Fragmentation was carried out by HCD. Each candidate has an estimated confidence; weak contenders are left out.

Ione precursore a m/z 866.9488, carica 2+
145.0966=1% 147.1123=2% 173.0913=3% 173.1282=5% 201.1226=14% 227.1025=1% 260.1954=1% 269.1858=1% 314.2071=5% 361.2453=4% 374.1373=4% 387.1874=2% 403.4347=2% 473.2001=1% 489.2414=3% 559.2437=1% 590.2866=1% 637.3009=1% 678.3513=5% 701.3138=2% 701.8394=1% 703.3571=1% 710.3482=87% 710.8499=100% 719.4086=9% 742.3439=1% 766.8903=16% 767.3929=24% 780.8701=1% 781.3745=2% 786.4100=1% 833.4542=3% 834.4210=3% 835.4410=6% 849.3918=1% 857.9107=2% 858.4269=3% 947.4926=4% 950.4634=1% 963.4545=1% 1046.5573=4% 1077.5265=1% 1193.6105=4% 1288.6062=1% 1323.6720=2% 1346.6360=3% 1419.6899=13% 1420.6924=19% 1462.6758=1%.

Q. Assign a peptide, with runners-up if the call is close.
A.
#1 SLLPEM(+15.99)VNNPNFTIK, very strong, 99%

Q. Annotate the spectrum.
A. y(1) (147.11), y(2) (260.20), y(3) (361.25), y(6) (719.41), y(7) (833.45), y(8) (947.49), y(9) (1046.56), y(12) (1419.69), y(12)(2+) (710.35), y(13)(2+) (766.89), b(2) (201.12), b(3) (314.21), b(7) (786.41), y(12)-CH4SO(2+) (678.35), y(12)-NH3(2+) (701.84), a(2) (173.13), prec-NH3(2+) (858.43), int(PE) (227.10), int(PEM(+15.99)) (374.14), y(12)(2+) M+1 (710.85), y(13)(2+) M+1 (767.39), y(12) M+1 (1420.69)

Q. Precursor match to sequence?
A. The m/z calculates to 866.9506, so the error is -2.0 ppm.

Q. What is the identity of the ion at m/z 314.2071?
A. m/z 314.2071 = b(3); the first 3 residues (SLL), charge 1+.